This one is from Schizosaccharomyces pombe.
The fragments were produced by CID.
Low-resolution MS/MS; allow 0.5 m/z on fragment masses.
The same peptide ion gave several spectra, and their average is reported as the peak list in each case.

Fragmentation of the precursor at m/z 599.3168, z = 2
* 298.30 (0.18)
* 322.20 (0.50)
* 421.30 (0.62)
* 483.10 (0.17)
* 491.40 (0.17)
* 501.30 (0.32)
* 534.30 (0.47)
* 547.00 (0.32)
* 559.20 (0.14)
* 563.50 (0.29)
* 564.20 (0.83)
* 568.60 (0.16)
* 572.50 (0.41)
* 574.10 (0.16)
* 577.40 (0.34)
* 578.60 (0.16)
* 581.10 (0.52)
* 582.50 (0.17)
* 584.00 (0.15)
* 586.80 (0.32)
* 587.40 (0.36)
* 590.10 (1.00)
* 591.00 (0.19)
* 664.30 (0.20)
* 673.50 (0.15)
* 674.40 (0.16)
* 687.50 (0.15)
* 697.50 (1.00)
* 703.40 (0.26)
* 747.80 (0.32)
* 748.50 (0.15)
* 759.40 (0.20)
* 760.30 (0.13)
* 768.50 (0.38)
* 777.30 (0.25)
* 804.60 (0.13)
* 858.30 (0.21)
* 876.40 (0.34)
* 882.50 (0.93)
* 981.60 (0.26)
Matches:
1) DTVNAYIVFR, 99%
Modified residues: none
Protein match: Nucleolar protein 12 (nop12, O13741)
Protein's organism: Schizosaccharomyces pombe
Order not fixed by the main ion series: D1-T2, F9-R10
Fragment assignments: 298.30 = b3-H2O, 322.20 = y2, 421.30 = y3, 491.40 = y8^2, 501.30 = b5, 534.30 = y4, 590.10 = parent-H2O^2, 664.30 = b6, 697.50 = y5, 759.40 = b7-H2O, 768.50 = y6, 777.30 = b7, 876.40 = b8, 882.50 = y7, 981.60 = y8